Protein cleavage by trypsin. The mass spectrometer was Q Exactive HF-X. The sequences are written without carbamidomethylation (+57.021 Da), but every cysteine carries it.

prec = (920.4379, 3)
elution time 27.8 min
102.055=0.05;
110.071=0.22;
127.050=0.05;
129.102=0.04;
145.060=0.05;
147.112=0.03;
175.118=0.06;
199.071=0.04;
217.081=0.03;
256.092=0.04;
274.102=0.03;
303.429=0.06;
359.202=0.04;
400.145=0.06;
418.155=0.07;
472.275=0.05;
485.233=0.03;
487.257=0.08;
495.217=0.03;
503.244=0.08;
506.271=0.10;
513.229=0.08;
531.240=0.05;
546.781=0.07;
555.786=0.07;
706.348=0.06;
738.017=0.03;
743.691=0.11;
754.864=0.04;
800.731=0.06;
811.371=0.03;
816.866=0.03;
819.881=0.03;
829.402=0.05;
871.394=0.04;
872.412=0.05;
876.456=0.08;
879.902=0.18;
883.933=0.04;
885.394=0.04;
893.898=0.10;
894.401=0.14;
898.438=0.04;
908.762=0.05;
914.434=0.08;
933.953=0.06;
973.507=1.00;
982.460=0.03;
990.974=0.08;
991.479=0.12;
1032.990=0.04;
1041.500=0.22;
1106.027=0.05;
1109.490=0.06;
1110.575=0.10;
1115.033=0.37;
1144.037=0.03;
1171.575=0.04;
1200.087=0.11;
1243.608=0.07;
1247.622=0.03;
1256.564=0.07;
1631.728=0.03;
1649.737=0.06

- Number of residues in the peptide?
  Peptide length = 26 residues.

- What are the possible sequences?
  GSESGIFTNTKESSSHHPGIAEFPSR (99%)

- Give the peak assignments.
  E immonium (102.055), H immonium (110.071), b2-18 (127.050), b2 (145.060), y1 (175.118), internal SE-18 (199.071), internal SE (217.081), b3-18 (256.092), b3 (274.102), y3 (359.202), b5-18 (400.145), b5 (418.155), y9^2 (487.257), a6 (503.244), y4 (506.271), b6-18 (513.229), b6 (531.240), y10-18^2 (546.781), y10^2 (555.786), y6 (706.348), y14^2 (754.864), y23^3 (829.402), y24^3 (872.412), y8 (876.456), b17-17^2 (885.394), b17^2 (893.898), b17^2 M+1 (894.401), parent-18^3 (914.434), y17^2 (933.953), y9 (973.507), y18-17^2 (982.460), y18^2 (990.974), y18^2 M+1 (991.479), y19-17^2 (1032.990), y19^2 (1041.500), y20-18^2 (1106.027), y10 (1110.575), y20^2 (1115.033), y21^2 (1171.575), y22^2 (1200.087), y23^2 (1243.608), y11 (1247.622), b16-18 (1631.728), b16 (1649.737)